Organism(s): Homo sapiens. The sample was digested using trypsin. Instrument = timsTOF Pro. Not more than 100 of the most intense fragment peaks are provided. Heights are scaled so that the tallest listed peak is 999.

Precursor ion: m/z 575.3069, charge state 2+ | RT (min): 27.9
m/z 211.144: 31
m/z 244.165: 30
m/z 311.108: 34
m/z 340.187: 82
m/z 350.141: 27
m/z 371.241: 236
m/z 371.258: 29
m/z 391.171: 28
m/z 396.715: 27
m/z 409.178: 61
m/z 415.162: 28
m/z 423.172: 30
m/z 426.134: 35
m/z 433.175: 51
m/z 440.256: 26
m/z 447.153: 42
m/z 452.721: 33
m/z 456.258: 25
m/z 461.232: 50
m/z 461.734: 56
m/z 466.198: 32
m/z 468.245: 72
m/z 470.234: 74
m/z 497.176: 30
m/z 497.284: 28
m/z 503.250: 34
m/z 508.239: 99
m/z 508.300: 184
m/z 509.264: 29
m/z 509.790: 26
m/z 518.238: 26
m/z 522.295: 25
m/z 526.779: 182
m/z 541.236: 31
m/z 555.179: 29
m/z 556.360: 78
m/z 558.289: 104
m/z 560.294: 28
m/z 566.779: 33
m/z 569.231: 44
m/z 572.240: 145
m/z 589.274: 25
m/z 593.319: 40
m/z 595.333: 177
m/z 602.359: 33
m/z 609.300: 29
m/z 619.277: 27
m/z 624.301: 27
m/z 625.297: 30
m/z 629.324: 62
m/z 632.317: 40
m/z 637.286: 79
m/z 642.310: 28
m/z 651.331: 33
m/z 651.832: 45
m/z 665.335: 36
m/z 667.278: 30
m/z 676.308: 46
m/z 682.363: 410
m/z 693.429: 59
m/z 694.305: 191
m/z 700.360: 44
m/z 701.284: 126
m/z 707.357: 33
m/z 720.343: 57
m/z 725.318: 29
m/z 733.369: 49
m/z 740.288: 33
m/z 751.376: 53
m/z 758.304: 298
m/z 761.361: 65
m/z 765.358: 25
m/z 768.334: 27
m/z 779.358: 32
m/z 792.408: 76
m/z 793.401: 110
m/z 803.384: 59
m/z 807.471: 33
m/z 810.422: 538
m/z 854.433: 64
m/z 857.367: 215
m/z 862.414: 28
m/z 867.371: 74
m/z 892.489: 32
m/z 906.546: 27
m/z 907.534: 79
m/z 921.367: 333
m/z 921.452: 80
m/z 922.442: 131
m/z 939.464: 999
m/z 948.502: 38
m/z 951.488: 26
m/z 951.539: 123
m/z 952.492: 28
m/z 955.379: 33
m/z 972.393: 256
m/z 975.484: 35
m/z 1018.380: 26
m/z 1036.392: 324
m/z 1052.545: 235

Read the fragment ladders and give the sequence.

Precursor: m/z 575.3069; charge: 2+; neutral mass: 1148.599 Da.

y ions: C-terminus first, starting mass water plus a proton (19.018):
y ion 371.241: +352.223 = an unread stretch
y ion 508.300: +137.059 = H
y ion 595.333: +87.033 = S
y ion 682.363: +87.030 = S
y ion 810.422: +128.059 = Q
y ion 939.464: +129.042 = E
y ion 1052.545: +113.081 = L/I
Step from the final y ion to the whole peptide (MH+): 97.06 = P

b ions in order from the N-terminus, measured from a proton (1.007):
b2 211.144: +210.137 = a gap that fits L/I + P (order open)
b3 340.187: +129.043 = E
b4 468.245: +128.058 = Q
b ion 642.310: +174.065 = maybe C(+71.04), or S + S
b ion 975.484: +333.174 = an unread stretch
How far from the last b ion to MH+ minus water? 156.11 = R

The complement of y 371.241 lies 196.11 from b 975.484: a gap that fits P + V (order open)

Putting the steps together: PLEQSSH[gap 196.11]R. This is not a full sequence. Read L as L or I.

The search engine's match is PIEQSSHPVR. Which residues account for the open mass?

The gap of 196.11 is PV, calculated 196.121.
The peptide's calculated mass is 1148.594 Da.

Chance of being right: 99%
Peaks accounted for:
211.14 b2
340.19 b3
371.24 y3
461.23 y8-H2O^2
461.73 y8-H2O^2 13C
468.25 b4
470.23 y8^2
508.30 y4
526.78 y9^2
595.33 y5
624.30 b6-H2O
642.31 b6
665.34 y6-NH3
682.36 y6
761.36 b7-H2O
792.41 y7-H2O
793.40 y7-NH3
810.42 y7
921.45 y8-H2O
922.44 y8-NH3
939.46 y8
975.48 b9
1052.55 y9